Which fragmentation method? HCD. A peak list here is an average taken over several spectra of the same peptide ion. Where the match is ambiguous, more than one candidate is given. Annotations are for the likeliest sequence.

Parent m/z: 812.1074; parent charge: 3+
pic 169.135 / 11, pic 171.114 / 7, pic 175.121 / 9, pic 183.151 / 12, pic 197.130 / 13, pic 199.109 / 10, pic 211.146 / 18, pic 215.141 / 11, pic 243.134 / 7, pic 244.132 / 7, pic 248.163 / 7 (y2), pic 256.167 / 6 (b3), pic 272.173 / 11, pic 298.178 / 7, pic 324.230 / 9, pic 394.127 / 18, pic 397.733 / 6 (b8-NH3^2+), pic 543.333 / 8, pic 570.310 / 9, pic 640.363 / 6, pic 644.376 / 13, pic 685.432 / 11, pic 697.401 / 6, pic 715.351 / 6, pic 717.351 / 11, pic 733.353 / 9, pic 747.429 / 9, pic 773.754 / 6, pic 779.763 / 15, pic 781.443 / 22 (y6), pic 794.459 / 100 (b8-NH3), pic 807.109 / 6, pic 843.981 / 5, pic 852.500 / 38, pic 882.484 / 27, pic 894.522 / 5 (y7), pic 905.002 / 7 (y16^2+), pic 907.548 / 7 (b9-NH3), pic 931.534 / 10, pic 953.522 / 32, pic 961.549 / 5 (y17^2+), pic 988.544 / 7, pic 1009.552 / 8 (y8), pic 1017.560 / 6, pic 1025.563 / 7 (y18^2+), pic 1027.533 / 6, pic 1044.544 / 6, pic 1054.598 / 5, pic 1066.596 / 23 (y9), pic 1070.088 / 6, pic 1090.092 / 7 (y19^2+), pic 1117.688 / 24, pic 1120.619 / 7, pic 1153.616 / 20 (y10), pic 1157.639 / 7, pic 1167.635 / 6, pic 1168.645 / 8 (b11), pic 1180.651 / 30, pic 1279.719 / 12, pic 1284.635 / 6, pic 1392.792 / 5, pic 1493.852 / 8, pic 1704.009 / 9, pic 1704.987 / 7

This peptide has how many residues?
The peptide is 22 residues long.

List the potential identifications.
AALEQLKGLEN(deam)LSGDLYEKITK (99%)

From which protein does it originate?
Aminopeptidase N (pepN, P04825), residues 846 to 867.